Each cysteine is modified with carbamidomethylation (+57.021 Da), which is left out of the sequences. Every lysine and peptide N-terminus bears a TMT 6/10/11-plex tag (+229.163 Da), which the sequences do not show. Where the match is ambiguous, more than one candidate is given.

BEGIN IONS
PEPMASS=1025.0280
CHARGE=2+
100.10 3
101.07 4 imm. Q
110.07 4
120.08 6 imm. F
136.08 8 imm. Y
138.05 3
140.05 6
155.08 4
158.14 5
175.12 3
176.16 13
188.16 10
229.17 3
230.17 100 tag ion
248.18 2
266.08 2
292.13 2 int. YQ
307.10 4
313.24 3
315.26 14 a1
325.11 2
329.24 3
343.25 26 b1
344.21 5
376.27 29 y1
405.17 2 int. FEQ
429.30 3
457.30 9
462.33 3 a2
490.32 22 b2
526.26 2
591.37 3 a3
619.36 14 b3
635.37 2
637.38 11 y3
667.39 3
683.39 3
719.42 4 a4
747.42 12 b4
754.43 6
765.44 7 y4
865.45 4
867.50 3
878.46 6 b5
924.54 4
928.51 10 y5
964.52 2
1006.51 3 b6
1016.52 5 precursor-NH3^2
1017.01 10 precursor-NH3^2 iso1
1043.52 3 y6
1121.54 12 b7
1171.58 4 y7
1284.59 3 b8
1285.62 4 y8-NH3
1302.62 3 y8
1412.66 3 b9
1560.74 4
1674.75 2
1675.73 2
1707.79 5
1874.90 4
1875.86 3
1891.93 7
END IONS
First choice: LFEQMQDYQFNK
How sure: high
Mods: only the fixed ones
Calculated mass: 2048.0443 Da
Mass error: -1.4 ppm
Explained intensity: 70%
Organism: Nematostella vectensis
Precursor neutral mass: 2048.041 Da
Order not shown by the fragments: F10-N11

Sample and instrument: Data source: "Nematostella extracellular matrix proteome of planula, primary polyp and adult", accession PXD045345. The sample derives from Nematostella vectensis. Experimental condition: material: decellularized mesoglea (extracellular matrix). enzyme=trypsin. The spectra were recorded on Q Exactive.